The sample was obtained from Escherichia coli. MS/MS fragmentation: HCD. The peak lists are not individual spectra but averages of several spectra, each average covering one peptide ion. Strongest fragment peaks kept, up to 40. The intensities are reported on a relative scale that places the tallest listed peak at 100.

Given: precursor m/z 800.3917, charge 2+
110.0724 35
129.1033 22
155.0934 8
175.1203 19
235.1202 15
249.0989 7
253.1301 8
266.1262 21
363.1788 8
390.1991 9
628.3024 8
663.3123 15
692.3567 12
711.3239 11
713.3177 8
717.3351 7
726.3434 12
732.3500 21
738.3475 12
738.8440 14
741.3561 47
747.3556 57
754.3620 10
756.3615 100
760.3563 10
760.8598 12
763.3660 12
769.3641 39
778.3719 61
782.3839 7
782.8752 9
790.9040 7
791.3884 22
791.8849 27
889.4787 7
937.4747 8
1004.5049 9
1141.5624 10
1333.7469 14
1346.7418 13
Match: TDKNHDLLSWNEK - confident, 99%
Formula: C69H106N20O24; Bonds covered: 7 of 12; Order taken from the database: T1-D2, S9-W10, N11-K13
Matched peaks:
110.0724 35 immonium H
129.1033 22 y1-H2O+
155.0934 8 n/a
175.1203 19 n/a
235.1202 15 n/a
249.0989 7 n/a
253.1301 8 n/a
266.1262 21 n/a
363.1788 8 n/a
390.1991 9 y3+
628.3024 8 y10++
663.3123 15 y5+
692.3567 12 y11++
711.3239 11 n/a
713.3177 8 n/a
717.3351 7 n/a
726.3434 12 n/a
732.3500 21 n/a
738.3475 12 n/a
738.8440 14 n/a
741.3561 47 y12-NH3++
747.3556 57 n/a
754.3620 10 n/a
756.3615 100 n/a
760.3563 10 n/a
760.8598 12 n/a
763.3660 12 n/a
769.3641 39 n/a
778.3719 61 n/a
782.3839 7 n/a
782.8752 9 n/a
790.9040 7 n/a
791.3884 22 p-H2O++
791.8849 27 p-NH3++
889.4787 7 y7+
937.4747 8 b8+
1004.5049 9 y8+
1141.5624 10 y9+
1333.7469 14 n/a
1346.7418 13 n/a